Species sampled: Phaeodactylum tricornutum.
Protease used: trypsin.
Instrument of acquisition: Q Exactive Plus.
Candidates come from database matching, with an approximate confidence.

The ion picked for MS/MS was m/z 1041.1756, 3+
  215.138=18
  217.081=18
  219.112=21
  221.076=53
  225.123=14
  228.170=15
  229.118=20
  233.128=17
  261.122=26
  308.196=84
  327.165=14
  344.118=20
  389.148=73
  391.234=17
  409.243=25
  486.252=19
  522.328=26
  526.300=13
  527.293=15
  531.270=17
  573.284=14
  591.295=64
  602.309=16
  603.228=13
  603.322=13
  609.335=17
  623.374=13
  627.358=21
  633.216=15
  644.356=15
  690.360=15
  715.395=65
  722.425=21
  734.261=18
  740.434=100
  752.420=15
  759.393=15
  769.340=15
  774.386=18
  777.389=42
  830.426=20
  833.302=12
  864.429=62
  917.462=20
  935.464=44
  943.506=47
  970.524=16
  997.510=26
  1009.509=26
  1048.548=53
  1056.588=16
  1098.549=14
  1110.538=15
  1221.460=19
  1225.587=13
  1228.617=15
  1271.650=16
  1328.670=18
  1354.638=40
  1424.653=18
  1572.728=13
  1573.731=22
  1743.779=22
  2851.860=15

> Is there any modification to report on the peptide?
Yes. Mods: carbamidomethylation on C15.

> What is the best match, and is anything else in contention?
1. FAPPLTITEQETDEC[Carbamidomethyl]LDIIASSVKELDS: 99%

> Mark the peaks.
y2 (221.076) | y5 (591.295) | y6 (690.360) | y7 (777.389) | y8 (864.429) | y9 (935.464) | y10 (1048.548) | b2 (219.112) | b5 (526.300) | b7 (740.434) | b9 (970.524) | b12 (1328.670) | b14 (1572.728) | y5-H2O (573.284) | y7-H2O (759.393) | y9-H2O (917.462) | b6-H2O (609.335) | b7-H2O (722.425) | internal PPL (308.196) | internal C[Carbamidomethyl]LD (389.148) | internal PPLT (409.243) | internal KELD (486.252) | internal PPLTI (522.328) | internal PPLTIT (623.374) | b14 M+1 (1573.731)

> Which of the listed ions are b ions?
b2, b5, b7, b9, b12 and b14.

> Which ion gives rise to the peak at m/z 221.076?
Peak m/z 221.076 -> y2: the last 2 residues (DS), charge 1+.

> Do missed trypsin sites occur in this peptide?
n = 1; after K24.